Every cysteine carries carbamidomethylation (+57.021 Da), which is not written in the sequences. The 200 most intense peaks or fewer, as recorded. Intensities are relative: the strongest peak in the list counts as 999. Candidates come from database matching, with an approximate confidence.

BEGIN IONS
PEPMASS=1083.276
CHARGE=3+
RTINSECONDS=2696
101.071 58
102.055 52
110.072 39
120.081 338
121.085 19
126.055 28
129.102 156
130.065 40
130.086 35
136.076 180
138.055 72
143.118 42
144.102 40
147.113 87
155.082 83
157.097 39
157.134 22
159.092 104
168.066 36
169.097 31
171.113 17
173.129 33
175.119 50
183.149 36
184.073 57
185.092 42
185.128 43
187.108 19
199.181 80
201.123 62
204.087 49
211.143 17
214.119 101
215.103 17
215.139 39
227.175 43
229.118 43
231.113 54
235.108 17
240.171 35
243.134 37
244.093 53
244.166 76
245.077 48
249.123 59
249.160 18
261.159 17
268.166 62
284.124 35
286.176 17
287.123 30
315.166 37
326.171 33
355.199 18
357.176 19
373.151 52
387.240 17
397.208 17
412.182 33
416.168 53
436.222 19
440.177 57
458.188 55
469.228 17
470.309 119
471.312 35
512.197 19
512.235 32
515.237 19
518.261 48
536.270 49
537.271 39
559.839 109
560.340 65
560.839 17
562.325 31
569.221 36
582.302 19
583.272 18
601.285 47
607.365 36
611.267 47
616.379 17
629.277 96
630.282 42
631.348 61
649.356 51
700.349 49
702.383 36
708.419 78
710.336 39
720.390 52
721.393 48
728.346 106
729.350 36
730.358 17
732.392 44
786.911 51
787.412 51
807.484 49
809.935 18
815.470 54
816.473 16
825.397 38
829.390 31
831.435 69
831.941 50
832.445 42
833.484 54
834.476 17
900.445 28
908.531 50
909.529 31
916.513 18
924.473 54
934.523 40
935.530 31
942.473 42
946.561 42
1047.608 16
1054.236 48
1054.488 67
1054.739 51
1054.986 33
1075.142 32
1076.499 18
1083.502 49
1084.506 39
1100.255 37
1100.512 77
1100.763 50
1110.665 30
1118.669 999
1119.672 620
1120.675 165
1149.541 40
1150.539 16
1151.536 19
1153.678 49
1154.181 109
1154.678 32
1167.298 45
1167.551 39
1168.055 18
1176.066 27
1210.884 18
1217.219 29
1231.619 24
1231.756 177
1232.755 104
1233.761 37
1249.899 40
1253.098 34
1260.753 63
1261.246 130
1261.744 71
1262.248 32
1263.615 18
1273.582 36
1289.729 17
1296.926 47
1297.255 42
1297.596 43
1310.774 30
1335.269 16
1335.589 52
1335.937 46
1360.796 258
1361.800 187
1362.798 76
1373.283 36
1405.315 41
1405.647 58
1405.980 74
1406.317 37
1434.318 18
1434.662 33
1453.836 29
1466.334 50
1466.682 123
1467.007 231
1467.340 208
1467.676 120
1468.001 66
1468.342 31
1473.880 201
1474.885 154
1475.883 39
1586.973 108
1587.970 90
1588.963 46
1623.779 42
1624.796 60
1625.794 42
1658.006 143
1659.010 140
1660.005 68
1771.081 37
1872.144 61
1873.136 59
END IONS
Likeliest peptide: (+42.01)-GGVEDEVTLSAYITIALLEIPLTVTHPVVR - 90%
Theoretical neutral mass: 3246.7751 Da | Bond coverage: 17 of 29 | Protein: Alpha-2-macroglobulin (A2M, P01023) | Location: 1093-1122 | Residues the ladder does not order: G1-V7, T8-L9, S10-A11, Y12-I13, P21-L22, P27-V29
Marked peaks:
102.055	immonium E
110.072	immonium H
136.076	immonium Y
175.119	y_1
268.166	int TIA-H2O
286.176	int TIA
470.309	y_4
471.312	y_4 isotope
559.839	y_10(2+)
560.340	y_10(2+) isotope
560.839	y_10(2+) 2nd isotope
607.365	y_5
616.379	y_11(2+)
708.419	y_6
807.484	y_7
908.531	y_8
909.529	y_8 isotope
1100.512	b_11
1118.669	y_10
1119.672	y_10 isotope
1120.675	y_10 2nd isotope
1153.678	y_21(2+)
1154.181	y_21(2+) isotope
1154.678	y_21(2+) 2nd isotope
1231.756	y_11
1232.755	y_11 isotope
1233.761	y_11 2nd isotope
1260.753	y_23(2+)
1261.246	y_23(2+) isotope
1261.744	y_23(2+) 2nd isotope
1262.248	y_23(2+) 3rd isotope
1360.796	y_12
1361.800	y_12 isotope
1362.798	y_12 2nd isotope
1473.880	y_13
1474.885	y_13 isotope
1475.883	y_13 2nd isotope
1586.973	y_14
1587.970	y_14 isotope
1588.963	y_14 2nd isotope
1658.006	y_15
1659.010	y_15 isotope
1660.005	y_15 2nd isotope
1771.081	y_16
1872.144	y_17
1873.136	y_17 isotope

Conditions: Source organism: Homo sapiens. The sample: material: blood plasma; clinical group: obesity; extract: undepleted plasma digest. Protein digestion was performed with trypsin. The fragmentation method was HCD.